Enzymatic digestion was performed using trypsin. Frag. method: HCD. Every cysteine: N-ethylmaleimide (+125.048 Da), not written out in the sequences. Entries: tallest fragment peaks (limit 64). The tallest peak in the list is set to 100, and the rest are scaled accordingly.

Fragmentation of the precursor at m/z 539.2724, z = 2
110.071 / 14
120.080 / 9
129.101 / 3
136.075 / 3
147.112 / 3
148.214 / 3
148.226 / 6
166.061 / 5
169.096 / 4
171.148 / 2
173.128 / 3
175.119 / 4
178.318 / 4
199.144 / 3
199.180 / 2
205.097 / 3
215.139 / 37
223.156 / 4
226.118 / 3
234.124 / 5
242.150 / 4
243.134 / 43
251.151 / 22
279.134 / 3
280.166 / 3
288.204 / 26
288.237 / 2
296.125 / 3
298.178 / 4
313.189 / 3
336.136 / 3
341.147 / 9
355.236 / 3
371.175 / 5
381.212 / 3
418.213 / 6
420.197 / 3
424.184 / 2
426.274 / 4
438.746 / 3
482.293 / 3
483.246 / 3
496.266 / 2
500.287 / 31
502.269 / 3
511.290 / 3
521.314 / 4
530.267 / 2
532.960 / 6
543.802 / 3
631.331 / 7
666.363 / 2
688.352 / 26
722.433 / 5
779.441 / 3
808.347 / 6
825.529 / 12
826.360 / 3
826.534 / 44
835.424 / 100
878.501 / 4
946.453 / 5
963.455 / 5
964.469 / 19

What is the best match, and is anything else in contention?
IEFGMPDLR
Conf.: almost certain

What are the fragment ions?
- 835.424: y7
- 243.134: b2
- 215.139: a2
- 500.287: y4
- 288.204: y2
- 688.352: y6
- 964.469: y8
- 120.080: imm(F)
- 631.331: y5
- 418.213: y7 2+
- 946.453: y8-H2O
- 175.119: y1
- 530.267: p-H2O 2+

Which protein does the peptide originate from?
BY PROTMAP: gi|472587970|gb|EMS25466.1| a-pheromone processing metallopeptidase ste23 [Rhodosporidium toruloides NP11] gi|647401526|emb|CDR47827.1| RHTO0S15e02498g1_1 [Rhodosporidium toruloides] (FGENESH: predicted gene_7.431, A0A0K3CI54, Rhodotorula toruloides), residues 314 to 322; number of other genes with the same peptide: 3.

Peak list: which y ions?
y1, y2, y4, y5, y6, y7 and y8.